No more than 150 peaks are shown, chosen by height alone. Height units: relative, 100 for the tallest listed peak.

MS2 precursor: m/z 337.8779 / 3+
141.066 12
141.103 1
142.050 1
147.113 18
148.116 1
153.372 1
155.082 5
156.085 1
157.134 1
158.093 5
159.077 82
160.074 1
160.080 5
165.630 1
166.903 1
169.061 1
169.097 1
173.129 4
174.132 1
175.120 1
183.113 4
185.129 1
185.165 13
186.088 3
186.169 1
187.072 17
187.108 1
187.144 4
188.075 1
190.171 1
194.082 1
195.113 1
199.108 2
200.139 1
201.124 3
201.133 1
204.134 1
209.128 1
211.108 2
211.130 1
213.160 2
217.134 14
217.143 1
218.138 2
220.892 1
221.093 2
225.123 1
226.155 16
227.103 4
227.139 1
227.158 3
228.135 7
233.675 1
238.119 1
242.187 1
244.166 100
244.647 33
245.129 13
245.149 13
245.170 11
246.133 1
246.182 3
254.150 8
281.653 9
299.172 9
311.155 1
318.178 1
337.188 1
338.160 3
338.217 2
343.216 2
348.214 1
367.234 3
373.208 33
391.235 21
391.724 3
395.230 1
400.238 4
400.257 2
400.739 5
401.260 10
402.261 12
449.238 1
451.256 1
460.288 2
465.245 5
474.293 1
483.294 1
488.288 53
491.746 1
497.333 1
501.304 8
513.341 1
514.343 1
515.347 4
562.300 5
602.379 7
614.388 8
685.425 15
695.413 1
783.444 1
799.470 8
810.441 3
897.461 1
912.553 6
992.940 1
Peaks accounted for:
147.113	y1
373.208	y3
187.108	y3^2+
501.304	y4
614.388	y5
685.425	y6
343.216	y6^2+
799.470	y7
400.238	y7^2+
912.553	y8
213.160	b2
483.294	y4-H2O
391.235	y7-H2O^2+
391.724	y7-NH3^2+
185.165	a2
299.172	internal LNA
148.116	y1 isotope
186.169	a2 isotope
Candidate peptides:
#1 VLNALKPEK [very likely, 95%]
#2 VLNALKEPK [long shot, 5%]
Precursor error: -0.6 ppm
Explained intensity: 22%
Bonds covered: 7 of 8
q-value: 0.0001
Protein: Monofunctional C1-tetrahydrofolate synthase, mitochondrial (Mthfd1l, Q3V3R1)
Measured neutral mass: 1010.612 Da

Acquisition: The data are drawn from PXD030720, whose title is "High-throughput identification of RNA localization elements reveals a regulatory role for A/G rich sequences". Taxon: Mus musculus. Conditions of this sample: material: RNA pull-down eluate from differentiated neuronal cell lysate; extract: desthiobiotinylated RNA affinity purification. The proteins were cleaved with trypsin. Acquired on Q Exactive HF. Charge deconvolution was applied to those fragments whose charge was readable.